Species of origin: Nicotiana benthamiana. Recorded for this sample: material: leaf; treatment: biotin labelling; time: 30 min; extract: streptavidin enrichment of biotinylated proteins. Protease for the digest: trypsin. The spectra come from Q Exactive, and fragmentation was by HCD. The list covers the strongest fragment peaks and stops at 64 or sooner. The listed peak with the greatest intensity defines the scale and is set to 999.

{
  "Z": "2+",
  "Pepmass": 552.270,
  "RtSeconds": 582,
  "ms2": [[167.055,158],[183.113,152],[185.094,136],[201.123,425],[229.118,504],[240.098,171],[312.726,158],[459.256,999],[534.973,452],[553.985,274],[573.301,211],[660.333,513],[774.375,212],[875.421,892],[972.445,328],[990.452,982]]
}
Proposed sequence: IDTNSNPNTK
ID confidence: 0.99
Not ruled out: none close
PTMs: none
Formula: C44H74N14O19
Matched intensity: 77%
Cleavages seen: 6 of 9
Observed mass: 1102.525 Da
Stretches of unproven order: P7-K10
Identified fragments: a2 at 201.123 | b2 at 229.118 | y4 at 459.256 | y5 at 573.301 | y6 at 660.333 | y7 at 774.375 | y8 at 875.421 | y9-H2O at 972.445 | y9 at 990.452